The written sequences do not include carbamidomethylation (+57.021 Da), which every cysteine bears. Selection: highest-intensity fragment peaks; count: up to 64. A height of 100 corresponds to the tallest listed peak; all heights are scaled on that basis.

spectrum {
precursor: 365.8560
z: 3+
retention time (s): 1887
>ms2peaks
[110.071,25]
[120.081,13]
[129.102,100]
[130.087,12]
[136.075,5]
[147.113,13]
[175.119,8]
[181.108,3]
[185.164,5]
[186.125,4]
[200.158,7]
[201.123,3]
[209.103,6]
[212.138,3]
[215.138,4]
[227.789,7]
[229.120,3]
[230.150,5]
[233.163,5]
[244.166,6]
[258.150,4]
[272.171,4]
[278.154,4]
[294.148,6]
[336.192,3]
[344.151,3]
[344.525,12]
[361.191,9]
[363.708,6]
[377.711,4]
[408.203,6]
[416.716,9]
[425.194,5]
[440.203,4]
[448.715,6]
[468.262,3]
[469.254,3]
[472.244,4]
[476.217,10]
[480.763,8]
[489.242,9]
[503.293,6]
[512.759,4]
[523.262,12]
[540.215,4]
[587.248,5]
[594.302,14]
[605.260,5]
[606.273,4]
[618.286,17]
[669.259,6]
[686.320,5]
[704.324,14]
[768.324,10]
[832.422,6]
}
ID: AKKVEDM[+15.9949]MK
Estimated probability: 55%
Next best: AKKVEDMM[+15.9949]K, probability 45%
Localization is not certain.
Protein match: Elongation factor 2 (Eef2, P58252)
Observed mass: 1094.546 Da
Ions assigned for the first candidate: 129.102 [y1-H2O] | 704.324 [y6-CH4SO] | 147.113 [y1] | 344.525 [precursor-CH4SO(3+)] | 130.087 [y1-NH3] | 476.217 [y4-CH4SO] | 768.324 [y6] | 361.191 [y3-CH4SO] | 416.716 [y7-CH4SO(2+)] | 480.763 [y8-CH4SO(2+)] | 448.715 [y7(2+)] | 832.422 [y7-CH4SO] | 669.259 [y5] | 425.194 [y3] | 605.260 [y5-CH4SO] | 540.215 [y4] | 278.154 [y2] | 512.759 [y8(2+)] | 440.203 [y7-NH3(2+)] | 336.192 [b6(2+)]

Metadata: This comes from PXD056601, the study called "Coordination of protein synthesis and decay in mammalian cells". organism=Mus musculus. Digested with trypsin. Precursors were fragmented using HCD; instrument: Orbitrap Exploris 480.